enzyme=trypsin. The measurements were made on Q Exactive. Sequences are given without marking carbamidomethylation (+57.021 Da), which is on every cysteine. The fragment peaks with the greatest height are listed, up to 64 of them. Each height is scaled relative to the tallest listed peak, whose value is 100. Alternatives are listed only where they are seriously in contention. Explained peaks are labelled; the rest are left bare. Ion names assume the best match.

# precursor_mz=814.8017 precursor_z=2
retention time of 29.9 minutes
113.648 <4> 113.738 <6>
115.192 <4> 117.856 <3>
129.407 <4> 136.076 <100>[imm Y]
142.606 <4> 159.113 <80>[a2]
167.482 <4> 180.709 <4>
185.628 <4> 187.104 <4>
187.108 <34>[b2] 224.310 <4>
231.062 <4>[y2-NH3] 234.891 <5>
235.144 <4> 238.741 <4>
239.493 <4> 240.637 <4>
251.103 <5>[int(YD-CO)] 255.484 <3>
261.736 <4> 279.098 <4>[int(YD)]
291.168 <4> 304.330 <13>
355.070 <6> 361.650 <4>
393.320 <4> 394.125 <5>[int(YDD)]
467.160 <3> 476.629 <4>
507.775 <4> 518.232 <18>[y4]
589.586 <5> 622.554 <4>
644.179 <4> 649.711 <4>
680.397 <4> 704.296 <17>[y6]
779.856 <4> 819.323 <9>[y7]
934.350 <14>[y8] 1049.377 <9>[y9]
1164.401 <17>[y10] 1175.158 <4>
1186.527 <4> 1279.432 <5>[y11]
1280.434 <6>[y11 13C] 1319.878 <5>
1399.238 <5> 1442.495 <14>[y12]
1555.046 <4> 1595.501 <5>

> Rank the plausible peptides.
1. SVYDDDDDADNRND (confidence 99%)

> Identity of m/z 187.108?
That peak, m/z 187.108, is b2: the first 2 residues (SV), charge 1+.

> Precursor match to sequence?
+1.1 ppm, based on a calculated m/z of 814.8008.